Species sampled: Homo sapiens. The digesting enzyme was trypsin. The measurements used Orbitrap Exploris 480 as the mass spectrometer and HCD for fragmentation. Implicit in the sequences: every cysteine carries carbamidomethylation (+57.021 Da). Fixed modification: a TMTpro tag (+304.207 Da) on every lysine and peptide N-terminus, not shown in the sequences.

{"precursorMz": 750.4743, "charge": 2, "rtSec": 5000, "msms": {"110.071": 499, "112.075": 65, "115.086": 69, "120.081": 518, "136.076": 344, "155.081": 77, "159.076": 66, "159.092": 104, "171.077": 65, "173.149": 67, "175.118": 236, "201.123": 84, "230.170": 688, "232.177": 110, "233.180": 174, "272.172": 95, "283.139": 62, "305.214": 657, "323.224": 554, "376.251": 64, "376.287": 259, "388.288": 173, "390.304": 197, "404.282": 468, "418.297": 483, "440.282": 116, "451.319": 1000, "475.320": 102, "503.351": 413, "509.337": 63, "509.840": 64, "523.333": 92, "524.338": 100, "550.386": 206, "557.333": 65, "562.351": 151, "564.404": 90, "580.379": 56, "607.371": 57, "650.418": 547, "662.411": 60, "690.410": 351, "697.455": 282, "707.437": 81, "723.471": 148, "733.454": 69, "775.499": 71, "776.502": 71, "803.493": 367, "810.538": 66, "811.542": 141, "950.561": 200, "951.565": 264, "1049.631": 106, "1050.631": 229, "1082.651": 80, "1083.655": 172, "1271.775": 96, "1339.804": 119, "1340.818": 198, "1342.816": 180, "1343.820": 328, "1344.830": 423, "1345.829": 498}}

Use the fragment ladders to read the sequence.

Charge 2+ and m/z 750.4743 put the neutral mass of the precursor at 1498.934 Da.

The y series is read from the C-terminus and starts from water plus a proton (19.018):
y1 451.319: +432.301 = K(+304.21)
y2 550.386: +99.067 = V
y3 697.455: +147.069 = F
y4 810.538: +113.083 = L/I
y? 1082.651: +272.113 = residues not identified by this step
From the last y ion to the whole peptide (MH+): 417.29 = L/I with the terminal +304.21

b series, read from the N-terminus, beginning at a proton (1.007):
b1 418.297: +417.290 = L/I with the terminal +304.21
b2 475.320: +57.023 = G
b3 562.351: +87.031 = S
b4 690.410: +128.059 = Q
b5 803.493: +113.083 = L/I
b6 950.561: +147.068 = F
b7 1049.631: +99.070 = V
From the end of the b ladder to the whole peptide (MH+, less water): 432.30 = K(+304.21)

Match: LGSQIFVK, calculated mass 1498.937 Da. The ladders do not distinguish L from I.

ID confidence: 0.99
Peak labels:
451.319: y1
305.214: cleaved tag
120.081: immonium F
418.297: b1
803.493: b5
690.410: b4
697.455: y3
550.386: y2
950.561: b6
390.304: a1
562.351: b3
1049.631: b7
475.320: b2
1082.651: y7
776.502: a5 isotope
775.499: a5
810.538: y4
662.411: a4